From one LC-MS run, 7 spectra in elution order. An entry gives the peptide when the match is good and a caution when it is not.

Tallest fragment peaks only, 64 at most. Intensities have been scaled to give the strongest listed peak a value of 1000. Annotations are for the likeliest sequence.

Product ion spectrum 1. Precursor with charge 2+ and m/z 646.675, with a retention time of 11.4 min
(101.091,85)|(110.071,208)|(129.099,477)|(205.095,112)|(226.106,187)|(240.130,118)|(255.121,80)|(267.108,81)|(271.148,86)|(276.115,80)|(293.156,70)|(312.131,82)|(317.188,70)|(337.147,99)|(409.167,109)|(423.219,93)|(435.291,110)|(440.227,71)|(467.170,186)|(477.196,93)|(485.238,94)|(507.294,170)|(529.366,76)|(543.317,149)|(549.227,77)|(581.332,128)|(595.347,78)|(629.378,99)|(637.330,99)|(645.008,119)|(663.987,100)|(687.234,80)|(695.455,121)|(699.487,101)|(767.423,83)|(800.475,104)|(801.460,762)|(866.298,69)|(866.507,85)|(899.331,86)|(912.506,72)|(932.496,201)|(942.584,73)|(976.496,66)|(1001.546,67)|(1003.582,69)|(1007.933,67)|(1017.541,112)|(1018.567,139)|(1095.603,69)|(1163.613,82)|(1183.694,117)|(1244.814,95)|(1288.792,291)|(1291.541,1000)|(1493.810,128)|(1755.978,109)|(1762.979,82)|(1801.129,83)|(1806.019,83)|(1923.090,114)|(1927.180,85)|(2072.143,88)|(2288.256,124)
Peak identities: -
Peptide call: unidentified

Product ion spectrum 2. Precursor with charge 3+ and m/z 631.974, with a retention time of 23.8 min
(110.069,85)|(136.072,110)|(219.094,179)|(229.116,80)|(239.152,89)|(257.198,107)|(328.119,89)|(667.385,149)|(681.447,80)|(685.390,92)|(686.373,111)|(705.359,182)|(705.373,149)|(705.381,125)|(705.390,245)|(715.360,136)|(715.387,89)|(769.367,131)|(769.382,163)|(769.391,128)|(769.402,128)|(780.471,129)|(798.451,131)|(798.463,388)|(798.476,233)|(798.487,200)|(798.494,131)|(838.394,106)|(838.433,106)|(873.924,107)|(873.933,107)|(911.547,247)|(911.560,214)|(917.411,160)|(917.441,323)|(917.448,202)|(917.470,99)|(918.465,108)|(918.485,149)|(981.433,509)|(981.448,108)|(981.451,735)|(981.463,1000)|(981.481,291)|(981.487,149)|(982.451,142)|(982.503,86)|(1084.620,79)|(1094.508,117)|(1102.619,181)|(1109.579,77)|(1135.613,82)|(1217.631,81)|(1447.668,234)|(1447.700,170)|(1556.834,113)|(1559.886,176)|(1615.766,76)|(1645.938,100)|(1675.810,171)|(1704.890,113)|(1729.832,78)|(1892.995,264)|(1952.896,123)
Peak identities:
ion	m/z
y2 +AE	219.094
b2 +KK	257.198
b9	1102.619
b10 +D	1217.631
b12 +ET	1447.700
b14 +ID	1675.810
b14++	838.394
b15++ +A	873.924
b12-H2O++	715.360
b15-NH3	1729.832
Peptide call: KKM[Oxidation]DLIDLEDETIDAE
How sure: fairly confident
Modifications: oxidation on M3
Monoisotopic mass: 1892.8925 Da
Protein match: Transitional endoplasmic reticulum ATPase (VCP, P55072)
Taxon: Homo sapiens
Residues the ladder does not order: M3-E9, E11-T12, I13-D14
Apparently also in the isolation window: VDLKQTIIPDYRNM[Oxidation]IG, 3+, precursor 631.34. Ions: b6 685.390, y6 769.367, b7 798.476, b8 911.560, y8 981.448, b13 1556.834

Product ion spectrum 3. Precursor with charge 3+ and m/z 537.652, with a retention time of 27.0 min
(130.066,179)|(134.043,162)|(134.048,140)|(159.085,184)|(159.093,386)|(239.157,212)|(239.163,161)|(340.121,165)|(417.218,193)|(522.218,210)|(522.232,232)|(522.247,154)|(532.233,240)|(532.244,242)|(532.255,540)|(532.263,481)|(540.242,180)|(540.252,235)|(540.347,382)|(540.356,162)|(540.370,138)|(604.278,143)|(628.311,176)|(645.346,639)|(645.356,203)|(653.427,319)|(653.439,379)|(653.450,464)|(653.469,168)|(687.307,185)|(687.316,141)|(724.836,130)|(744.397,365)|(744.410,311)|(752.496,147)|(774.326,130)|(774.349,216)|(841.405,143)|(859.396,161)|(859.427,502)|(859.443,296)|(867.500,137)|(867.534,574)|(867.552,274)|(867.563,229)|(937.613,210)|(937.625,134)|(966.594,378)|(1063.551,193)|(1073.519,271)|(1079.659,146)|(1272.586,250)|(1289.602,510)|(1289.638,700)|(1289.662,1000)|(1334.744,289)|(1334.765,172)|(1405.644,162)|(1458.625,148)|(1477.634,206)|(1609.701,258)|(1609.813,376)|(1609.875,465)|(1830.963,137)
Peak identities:
ion	m/z
y3 +QNR	417.218
y4 +D	532.244
y5 +I	645.346
y6 +V	744.397
y7 +D	859.427
b6	540.347
b7 +I	653.439
b8 +V	752.496
b9 +D	867.534
b10 +V	966.594
b11 +I	1079.659
y5-NH3	628.311
y7-H2O	841.405
b3-H2O	239.157
Peptide call: AGKLVAIVDVIDQNR
How sure: confident
Modifications: none
Monoisotopic mass: 1609.9152 Da
Protein match: Large ribosomal subunit protein eL14 (RPL14, P50914)
Taxon: Homo sapiens
Residues the ladder does not order: A1-A6, Q13-R15

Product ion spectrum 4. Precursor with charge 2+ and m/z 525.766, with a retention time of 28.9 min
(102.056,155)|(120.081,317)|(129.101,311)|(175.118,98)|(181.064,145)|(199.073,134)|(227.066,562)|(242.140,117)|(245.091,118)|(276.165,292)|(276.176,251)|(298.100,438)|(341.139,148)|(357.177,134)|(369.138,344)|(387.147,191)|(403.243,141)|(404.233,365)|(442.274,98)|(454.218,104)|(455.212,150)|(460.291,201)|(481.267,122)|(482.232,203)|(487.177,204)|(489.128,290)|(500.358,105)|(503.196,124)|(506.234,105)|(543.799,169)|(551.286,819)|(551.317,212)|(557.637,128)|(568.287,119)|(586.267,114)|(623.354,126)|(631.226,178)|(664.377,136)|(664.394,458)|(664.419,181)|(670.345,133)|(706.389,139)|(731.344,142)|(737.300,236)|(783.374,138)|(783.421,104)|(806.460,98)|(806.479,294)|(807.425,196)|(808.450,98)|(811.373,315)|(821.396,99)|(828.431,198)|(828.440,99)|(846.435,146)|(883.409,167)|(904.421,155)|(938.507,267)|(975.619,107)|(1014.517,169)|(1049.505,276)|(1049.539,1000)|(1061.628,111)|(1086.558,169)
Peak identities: -
Peptide call: no peptide assigned

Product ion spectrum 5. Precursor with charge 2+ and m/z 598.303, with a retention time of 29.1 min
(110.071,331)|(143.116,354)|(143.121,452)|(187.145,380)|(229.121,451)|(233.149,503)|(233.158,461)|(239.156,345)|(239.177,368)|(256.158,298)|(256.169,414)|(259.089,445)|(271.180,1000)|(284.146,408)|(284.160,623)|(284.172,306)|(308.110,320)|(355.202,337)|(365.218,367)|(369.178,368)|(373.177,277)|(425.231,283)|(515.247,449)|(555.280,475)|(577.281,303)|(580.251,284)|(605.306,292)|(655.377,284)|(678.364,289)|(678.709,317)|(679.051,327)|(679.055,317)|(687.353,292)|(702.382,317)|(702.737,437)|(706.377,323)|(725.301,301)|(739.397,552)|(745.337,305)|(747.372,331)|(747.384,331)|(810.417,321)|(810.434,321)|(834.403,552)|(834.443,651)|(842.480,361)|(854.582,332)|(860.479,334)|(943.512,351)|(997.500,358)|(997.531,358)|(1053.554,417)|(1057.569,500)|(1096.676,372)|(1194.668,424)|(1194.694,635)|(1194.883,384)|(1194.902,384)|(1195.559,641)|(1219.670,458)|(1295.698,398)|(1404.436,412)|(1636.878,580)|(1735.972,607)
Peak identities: -
Peptide call: no confident match

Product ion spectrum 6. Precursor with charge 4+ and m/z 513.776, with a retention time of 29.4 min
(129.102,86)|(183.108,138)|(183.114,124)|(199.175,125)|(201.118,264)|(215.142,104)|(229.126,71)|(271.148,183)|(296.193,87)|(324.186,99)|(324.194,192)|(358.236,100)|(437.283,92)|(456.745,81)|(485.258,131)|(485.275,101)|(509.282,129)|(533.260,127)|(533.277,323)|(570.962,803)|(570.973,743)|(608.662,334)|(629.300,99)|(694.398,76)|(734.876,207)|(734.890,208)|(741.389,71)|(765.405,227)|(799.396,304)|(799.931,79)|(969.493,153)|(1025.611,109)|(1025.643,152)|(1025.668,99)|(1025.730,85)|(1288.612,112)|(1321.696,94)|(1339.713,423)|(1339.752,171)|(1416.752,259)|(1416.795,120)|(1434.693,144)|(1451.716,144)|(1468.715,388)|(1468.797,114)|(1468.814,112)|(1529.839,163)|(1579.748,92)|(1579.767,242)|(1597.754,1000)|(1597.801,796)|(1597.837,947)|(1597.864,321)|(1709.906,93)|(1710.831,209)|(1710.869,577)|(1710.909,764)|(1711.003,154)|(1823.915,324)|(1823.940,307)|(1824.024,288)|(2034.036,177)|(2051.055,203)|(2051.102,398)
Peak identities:
ion	m/z
y5	694.398
y7 +FQ	969.493
y7++	485.258
y10 +VRD	1339.713
y11 +E	1468.715
y11++	734.876
y12 +E	1597.801
y12++	799.396
y12+++	533.277
y13 +L	1710.869
y13+++	570.962
y14 +I	1823.940
y14+++	608.662
y14++++	456.745
b2 +EV	229.126
y10-H2O	1321.696
y11-NH3	1451.716
y12-H2O	1579.767
b3-H2O	324.194
b4-H2O	437.283
a2	201.118
precursor-H2O++++	509.282
Peptide call: EVILEEVRDFQLRDKY
How sure: fairly confident
Modifications: none
Monoisotopic mass: 2051.0688 Da
Protein match: Sortilin-related receptor (SORL1, Q92673)
Taxon: Homo sapiens
Residues the ladder does not order: E1-V2, V7-D9, F10-Q11, L12-Y16

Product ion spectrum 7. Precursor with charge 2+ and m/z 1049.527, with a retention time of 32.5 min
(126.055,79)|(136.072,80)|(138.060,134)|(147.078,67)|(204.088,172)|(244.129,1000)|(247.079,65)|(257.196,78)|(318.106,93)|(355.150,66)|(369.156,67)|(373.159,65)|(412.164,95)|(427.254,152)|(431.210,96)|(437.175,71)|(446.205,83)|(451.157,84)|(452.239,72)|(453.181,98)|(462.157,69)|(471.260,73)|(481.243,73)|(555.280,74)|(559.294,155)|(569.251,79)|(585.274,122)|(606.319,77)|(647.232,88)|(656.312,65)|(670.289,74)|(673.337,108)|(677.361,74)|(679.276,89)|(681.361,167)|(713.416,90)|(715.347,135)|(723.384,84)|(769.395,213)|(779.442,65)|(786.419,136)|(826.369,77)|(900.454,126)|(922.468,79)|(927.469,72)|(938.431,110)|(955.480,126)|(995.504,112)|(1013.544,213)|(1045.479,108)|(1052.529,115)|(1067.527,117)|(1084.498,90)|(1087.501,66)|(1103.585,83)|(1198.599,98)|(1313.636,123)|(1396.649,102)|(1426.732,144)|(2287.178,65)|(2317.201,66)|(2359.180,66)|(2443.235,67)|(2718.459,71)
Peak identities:
ion	m/z
y1 +Q	147.078
y2 +P	244.129
y11	1198.599
b4	471.260
b6 +MA	673.337
b7 +L	786.419
b8 +N	900.454
b9 +I	1013.544
b12 +GNE	1313.636
b13 +I	1426.732
y17-NH3++	927.469
b5-NH3	585.274
b6-NH3	656.312
b7-NH3	769.395
b9-H2O	995.504
b10-H2O	1052.529
int KDMA	446.205
Peptide call: NLKDMALNIGNEIDAQNPQ
How sure: confident
Modifications: none
Monoisotopic mass: 2097.0161 Da
Protein match: Synaptosomal-associated protein 23 (SNAP23, O00161)
Taxon: Homo sapiens
Residues the ladder does not order: N1-D4, M5-A6, G10-E12, D14-N17

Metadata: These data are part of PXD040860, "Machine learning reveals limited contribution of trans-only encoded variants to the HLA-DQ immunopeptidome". The analysed material came from Homo sapiens. HLA-DQ affinity purification with SPVL3 antibody from cell pellets, acid elution, offline C18 RP-HPLC fractionation at pH 2 (2-min fractions), with iRT peptides added; nanoLC C18 gradient, TripleTOF 5600, positive mode IDA with CID. The sample: run type: fraction series; strain: IHW09063; material: HLA-homozygous B lymphoblastoid cells; medium: RPMI with 15% fetal bovine serum and sodium pyruvate; extract: HLA-DQ-bound peptides (SPVL3 antibody affinity eluate); fraction: RP-HPLC fraction 23. The peptides were measured without protease digestion. Instrument used: TripleTOF 5600.